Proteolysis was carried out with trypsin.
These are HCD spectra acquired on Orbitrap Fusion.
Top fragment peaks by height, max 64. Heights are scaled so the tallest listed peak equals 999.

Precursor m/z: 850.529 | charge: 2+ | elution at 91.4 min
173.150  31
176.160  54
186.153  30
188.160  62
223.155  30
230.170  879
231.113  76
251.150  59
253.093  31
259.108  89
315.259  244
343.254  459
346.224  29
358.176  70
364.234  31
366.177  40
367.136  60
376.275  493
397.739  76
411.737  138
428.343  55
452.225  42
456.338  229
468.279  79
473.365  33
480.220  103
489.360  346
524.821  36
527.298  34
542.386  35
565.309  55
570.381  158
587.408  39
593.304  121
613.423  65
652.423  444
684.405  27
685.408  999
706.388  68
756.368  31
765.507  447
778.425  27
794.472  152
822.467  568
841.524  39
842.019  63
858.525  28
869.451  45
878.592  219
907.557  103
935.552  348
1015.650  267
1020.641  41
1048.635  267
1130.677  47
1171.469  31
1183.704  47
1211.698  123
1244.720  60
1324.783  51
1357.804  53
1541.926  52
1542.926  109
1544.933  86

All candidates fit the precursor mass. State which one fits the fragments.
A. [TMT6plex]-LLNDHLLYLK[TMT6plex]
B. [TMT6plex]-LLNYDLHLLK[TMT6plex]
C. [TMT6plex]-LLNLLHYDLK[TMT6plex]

Answer: A
How many b and y ions does each candidate match? 21 for A, 10 for B and 10 for C.

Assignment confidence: high, 99%
Fragment assignments: 376.275 y1; 489.360 y2; 652.423 y3; 765.507 y4; 878.592 y5; 1015.650 y6; 1130.677 y7; 1244.720 y8; 1357.804 y9; 343.254 b1; 456.338 b2; 570.381 b3; 685.408 b4; 822.467 b5; 411.737 b5²⁺; 935.552 b6; 468.279 b6²⁺; 1048.635 b7; 524.821 b7²⁺; 1211.698 b8; 1324.783 b9; 315.259 a1; 428.343 a2; 542.386 a3; 794.472 a5; 907.557 a6; 1020.641 a7; 1183.704 a8; 841.524 precursor-H2O²⁺; 842.019 precursor-NH3²⁺; 223.155 internal HL-CO; 251.150 internal HL; 253.093 internal DH; 364.234 internal HLL; 366.177 internal DHL; 367.136 internal NDH; 480.220 internal LNDH; 527.298 internal HLLY; 230.170 whole tag